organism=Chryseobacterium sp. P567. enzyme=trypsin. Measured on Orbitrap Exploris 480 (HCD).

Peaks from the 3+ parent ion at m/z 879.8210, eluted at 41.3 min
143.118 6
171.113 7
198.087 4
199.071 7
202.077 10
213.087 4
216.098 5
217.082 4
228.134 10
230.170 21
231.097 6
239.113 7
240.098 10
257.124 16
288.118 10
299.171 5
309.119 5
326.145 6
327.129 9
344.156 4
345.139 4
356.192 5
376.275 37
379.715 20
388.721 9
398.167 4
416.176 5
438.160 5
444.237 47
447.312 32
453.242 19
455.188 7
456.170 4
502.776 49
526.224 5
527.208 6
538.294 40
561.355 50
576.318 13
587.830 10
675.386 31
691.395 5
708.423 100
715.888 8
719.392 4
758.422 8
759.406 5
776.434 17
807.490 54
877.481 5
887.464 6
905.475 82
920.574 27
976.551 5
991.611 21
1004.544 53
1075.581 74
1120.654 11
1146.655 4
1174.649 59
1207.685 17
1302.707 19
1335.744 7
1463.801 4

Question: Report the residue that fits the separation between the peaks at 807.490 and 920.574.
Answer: The two peaks differ by 113.084; this matches leucine or isoleucine (L/I), residue mass 113.084.

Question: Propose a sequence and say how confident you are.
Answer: [TMT6plex]-TSGTVTEVAVQQSEALVFNAK[TMT6plex] (secure)

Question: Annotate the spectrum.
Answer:
m/z 708.423: y4
m/z 905.475: b7
m/z 1075.581: b9
m/z 1174.649: b10
m/z 807.490: y5
m/z 1004.544: b8
m/z 561.355: y3
m/z 376.275: y1
m/z 447.312: y2
m/z 675.386: b5
m/z 920.574: y6
m/z 230.170: intact tag
m/z 991.611: y7
m/z 1302.707: b11
m/z 1207.685: y9
m/z 776.434: b6
m/z 257.124: internal-QQ
m/z 576.318: b4
m/z 1120.654: y8
m/z 288.118: internal-SEA
m/z 228.134: internal-VQ
m/z 327.129: internal-QSE-H2O
m/z 758.422: b6-H2O
m/z 171.113: internal-VA
m/z 199.071: internal-SE-H2O
m/z 1335.744: y10
m/z 231.097: internal-TE
m/z 326.145: internal-QQS-H2O
m/z 143.118: internal-VA-CO
m/z 887.464: b7-H2O
m/z 691.395: y4-NH3
m/z 299.171: internal-AVQ
m/z 877.481: a7
m/z 216.098: internal-QS
m/z 356.192: internal-VQQ
m/z 416.176: internal-QSEA
m/z 976.551: a8
m/z 217.082: internal-SE
m/z 198.087: internal-QS-H2O
m/z 1463.801: y11
m/z 1146.655: a10
m/z 344.156: internal-QQS
m/z 213.087: internal-TE-H2O
m/z 345.139: internal-QSE

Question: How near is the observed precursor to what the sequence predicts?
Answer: Using the theoretical m/z of 879.8215, one obtains an error of -0.6 ppm.

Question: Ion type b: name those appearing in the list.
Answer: b4, b5, b6, b7, b8, b9, b10 and b11.